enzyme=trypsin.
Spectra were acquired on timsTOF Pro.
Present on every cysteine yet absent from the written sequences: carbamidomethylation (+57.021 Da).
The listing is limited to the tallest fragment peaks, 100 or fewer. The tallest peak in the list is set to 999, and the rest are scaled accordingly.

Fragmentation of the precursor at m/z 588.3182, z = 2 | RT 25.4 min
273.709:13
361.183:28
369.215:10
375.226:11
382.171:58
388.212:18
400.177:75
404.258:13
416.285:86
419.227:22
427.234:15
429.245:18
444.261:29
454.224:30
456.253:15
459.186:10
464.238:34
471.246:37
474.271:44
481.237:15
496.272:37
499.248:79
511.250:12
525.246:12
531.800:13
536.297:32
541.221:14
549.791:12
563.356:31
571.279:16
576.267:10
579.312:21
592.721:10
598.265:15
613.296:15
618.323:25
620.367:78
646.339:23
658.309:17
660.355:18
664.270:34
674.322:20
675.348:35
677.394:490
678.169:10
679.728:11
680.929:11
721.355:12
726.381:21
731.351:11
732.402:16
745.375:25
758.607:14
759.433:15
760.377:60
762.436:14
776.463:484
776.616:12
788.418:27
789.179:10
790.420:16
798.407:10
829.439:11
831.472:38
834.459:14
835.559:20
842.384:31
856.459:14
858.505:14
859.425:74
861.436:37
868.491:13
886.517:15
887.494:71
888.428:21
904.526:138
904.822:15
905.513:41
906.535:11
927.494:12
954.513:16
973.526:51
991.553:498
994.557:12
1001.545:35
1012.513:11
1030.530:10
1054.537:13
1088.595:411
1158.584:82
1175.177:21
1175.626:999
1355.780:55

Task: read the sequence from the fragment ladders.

Precursor m/z 588.3182, charge 2+, neutral mass 1174.622 Da.

y fragments, read from the C-terminus, starting with one water and one proton (19.018):
y? 416.285: +397.267 = residues not identified by this step
y? 563.356: +147.071 = F
y? 620.367: +57.011 = G
y? 677.394: +57.027 = G
y? 776.463: +99.069 = V
y? 904.526: +128.063 = Q
y? 991.553: +87.027 = S
y? 1088.595: +97.042 = P
End of the y ladder to MH+: 87.03 = S

The b-ion series, read from the N-terminus, with a start of 1.007 (one proton):
b? 400.177: +399.170 = residues not identified by this step
b? 499.248: +99.071 = V
b? 613.296: +114.048 = maybe N, or G + G
b? 760.377: +147.081 = F
(MH+ - H2O) less the final b ion: 397.24 = residues not identified by this step

Together the steps give SPSQVGGF<gap 397.267>, with each open stretch written as its mass.

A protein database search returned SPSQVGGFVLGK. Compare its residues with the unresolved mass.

VLGK weighs 397.269, for the gap of 397.267.
Peptide mass: 1174.635 Da (calculated).

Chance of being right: 0.99
Identified fragments: 416.29 y4, 563.36 y5, 620.37 y6, 677.39 y7, 776.46 y8, 904.53 y9, 991.55 y10, 1088.60 y11, 400.18 b4, 499.25 b5, 613.30 b7, 760.38 b8, 859.43 b9, 759.43 y8-17, 887.49 y9-17, 444.26 y9-17^2+, 536.30 y11-17^2+, 382.17 b4-18, 481.24 b5-18, 954.51 b10-18, 1012.51 b11-17, 579.31 parent-18^2+, 361.18 internal VGGF